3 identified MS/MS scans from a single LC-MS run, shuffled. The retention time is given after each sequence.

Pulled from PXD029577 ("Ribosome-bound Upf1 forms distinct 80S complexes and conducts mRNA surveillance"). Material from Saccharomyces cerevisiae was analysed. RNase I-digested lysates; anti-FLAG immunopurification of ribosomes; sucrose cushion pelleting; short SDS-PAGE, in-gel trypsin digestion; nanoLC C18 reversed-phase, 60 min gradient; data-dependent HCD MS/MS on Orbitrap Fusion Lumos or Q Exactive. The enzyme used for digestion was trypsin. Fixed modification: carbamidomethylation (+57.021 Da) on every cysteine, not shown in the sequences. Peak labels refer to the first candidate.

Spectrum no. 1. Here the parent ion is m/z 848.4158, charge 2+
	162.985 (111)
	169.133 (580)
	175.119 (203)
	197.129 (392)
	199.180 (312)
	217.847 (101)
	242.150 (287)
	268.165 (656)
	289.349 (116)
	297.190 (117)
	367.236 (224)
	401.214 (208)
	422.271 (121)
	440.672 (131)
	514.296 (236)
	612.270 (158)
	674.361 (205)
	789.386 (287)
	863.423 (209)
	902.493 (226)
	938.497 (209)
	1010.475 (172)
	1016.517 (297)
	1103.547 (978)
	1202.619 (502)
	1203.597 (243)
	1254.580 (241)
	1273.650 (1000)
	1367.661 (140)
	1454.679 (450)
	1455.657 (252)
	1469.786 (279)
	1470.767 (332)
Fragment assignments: {"175.119": "y1", "401.214": "y3", "514.296": "y4", "863.423": "y7", "1254.580": "y10", "1367.661": "y11", "1454.679": "y12", "242.150": "b2"}
Possible peptides:
* LQSLDEFFSDIPER [0.99]
RT: 52.1 min

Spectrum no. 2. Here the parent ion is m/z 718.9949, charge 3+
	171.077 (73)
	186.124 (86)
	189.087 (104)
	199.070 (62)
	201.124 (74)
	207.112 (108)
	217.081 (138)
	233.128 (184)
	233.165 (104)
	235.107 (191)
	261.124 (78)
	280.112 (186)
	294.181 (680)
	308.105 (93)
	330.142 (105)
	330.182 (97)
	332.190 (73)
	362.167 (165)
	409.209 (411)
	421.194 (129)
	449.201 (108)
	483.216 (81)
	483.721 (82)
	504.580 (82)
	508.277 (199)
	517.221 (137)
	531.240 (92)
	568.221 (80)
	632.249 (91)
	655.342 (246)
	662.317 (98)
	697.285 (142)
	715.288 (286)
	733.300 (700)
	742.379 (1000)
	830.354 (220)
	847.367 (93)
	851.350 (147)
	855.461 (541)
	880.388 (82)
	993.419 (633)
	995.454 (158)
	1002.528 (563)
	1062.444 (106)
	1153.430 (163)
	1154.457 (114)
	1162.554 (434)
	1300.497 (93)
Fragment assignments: {"294.181": "y2", "409.209": "y3", "508.277": "y4", "655.342": "y5", "742.379": "y6", "855.461": "y7", "1002.528": "y8", "1162.554": "y9", "217.081": "b2", "531.240": "b5", "733.300": "b7", "830.354": "b8", "993.419": "b9", "1300.497": "b11", "199.070": "b2-H2O", "715.288": "b7-H2O", "568.221": "b10-H2O++", "189.087": "a2", "186.124": "int. GK", "201.124": "int. LS", "207.112": "int. SF-CO", "233.128": "int. PY-CO", "235.107": "int. SF", "261.124": "int. PY", "280.112": "int. CF-CO", "308.105": "int. CF", "449.201": "int. SFVD"}
Possible peptides:
* TDGKESDPYCFLSFVDFK [0.99]
RT: 54.1 min

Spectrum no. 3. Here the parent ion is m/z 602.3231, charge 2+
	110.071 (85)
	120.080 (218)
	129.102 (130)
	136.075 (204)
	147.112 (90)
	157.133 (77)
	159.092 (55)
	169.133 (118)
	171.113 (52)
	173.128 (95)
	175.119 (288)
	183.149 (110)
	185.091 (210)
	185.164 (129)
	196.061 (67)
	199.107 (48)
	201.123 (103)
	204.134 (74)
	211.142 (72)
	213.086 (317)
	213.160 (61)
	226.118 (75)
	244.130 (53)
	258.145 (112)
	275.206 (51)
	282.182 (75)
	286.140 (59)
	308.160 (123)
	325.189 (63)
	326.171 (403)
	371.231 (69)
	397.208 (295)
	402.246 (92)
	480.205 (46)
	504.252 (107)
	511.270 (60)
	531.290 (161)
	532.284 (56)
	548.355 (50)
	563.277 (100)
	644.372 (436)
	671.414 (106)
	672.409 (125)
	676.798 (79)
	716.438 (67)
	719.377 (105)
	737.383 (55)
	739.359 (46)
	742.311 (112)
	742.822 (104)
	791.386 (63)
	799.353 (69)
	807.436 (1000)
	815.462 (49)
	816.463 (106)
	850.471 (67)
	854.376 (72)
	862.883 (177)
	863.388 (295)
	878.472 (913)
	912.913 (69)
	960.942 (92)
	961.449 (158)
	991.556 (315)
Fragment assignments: {"175.119": "y1", "402.246": "y3", "531.290": "y4", "644.372": "y5", "807.436": "y6", "878.472": "y7", "991.556": "y8", "213.086": "b2", "326.171": "b3", "397.208": "b4", "308.160": "b3-H2O", "185.091": "a2", "183.149": "int. PL-CO", "211.142": "int. PL", "282.182": "int. PLA", "136.075": "imm. Y"}
Possible peptides:
* DPLAYLEQVR [0.99]
RT: 45.9 min